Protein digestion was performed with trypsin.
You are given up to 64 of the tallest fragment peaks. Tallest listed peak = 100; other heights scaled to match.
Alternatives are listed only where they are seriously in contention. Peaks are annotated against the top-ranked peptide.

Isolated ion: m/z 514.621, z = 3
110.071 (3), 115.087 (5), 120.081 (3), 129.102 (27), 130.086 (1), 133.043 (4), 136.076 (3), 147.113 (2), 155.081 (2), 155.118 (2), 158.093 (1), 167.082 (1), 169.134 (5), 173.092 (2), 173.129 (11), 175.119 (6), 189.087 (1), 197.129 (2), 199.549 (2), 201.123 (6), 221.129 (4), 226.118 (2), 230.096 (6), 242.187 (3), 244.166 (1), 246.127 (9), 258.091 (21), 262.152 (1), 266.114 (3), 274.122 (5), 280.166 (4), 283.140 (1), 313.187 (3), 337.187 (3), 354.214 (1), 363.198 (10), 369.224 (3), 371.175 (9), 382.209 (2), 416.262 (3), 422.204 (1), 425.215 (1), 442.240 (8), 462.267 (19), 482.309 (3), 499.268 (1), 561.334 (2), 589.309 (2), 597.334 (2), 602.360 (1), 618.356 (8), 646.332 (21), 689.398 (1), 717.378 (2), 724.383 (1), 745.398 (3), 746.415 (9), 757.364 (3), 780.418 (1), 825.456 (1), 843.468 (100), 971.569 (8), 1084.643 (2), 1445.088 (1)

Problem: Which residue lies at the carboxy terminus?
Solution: Arginine, symbol R.

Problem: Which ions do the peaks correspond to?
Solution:
175.12: y1 +R
262.15: y2 +S
363.20: y3 +T
462.27: y4 +V
561.33: y5 +V
618.36: y6 +G
689.40: y7 +A
746.42: y8 +G
843.47: y9 +P
971.57: y10 +K
1084.64: y11 +L
201.12: b2 +IS
158.09: y1-NH3
825.46: y9-H2O
280.17: b3-H2O
173.13: a2
155.08: internal-PG
189.09: internal-TS
226.12: internal-PGA
230.10: internal-PC(cam)-CO
242.19: internal-LK
246.13: internal-C(cam)L-CO
258.09: internal-PC(cam)
274.12: internal-C(cam)L
283.14: internal-PGAG
354.21: internal-KPGA
371.18: internal-PC(cam)L
382.21: internal-PGAGV
499.27: internal-PC(cam)LK
133.04: C(cam) immonium

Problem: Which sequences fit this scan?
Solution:
- ISPC(cam)LKPGAGVVTSR [99%]

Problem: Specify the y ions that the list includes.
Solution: y1, y2, y3, y4, y5, y6, y7, y8, y9, y10 and y11.

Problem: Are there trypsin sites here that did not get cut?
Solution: No.